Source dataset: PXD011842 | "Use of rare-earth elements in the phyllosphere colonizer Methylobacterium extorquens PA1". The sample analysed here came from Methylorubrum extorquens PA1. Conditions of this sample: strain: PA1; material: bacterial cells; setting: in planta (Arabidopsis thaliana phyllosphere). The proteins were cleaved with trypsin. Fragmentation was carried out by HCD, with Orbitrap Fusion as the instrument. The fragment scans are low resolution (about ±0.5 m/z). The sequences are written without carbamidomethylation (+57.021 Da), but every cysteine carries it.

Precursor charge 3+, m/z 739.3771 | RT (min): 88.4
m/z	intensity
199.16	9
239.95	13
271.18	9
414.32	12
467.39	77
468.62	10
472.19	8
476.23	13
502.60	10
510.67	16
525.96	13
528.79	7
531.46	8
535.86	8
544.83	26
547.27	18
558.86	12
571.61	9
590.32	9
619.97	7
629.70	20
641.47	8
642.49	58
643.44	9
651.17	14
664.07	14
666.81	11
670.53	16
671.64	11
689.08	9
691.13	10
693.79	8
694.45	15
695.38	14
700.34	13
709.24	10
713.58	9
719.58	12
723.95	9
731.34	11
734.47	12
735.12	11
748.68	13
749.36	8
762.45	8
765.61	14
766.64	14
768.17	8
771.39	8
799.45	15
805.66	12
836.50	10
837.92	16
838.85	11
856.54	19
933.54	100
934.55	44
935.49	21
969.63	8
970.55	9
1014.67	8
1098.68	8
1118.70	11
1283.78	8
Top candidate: AREDVVEGLENAPAAFAGMLR [0.99]
Theoretical neutral mass: 2215.1056 Da
Intensity explained: 47%
Neutral mass: 2215.109 Da
Ions assigned: y2-NH3 (271.18); y9(2+) (467.39); b4 (472.19); y4 (476.23); y5 (547.27); b12(2+) (642.49); b6 (670.53); b13(2+) (691.13); y6 (694.45); y7 (765.61); b7 (799.45); y8 (836.50); b8 (856.54); y9 (933.54); y9+i (934.55); b9 (969.63); b10 (1098.68); y11 (1118.70); b12 (1283.78)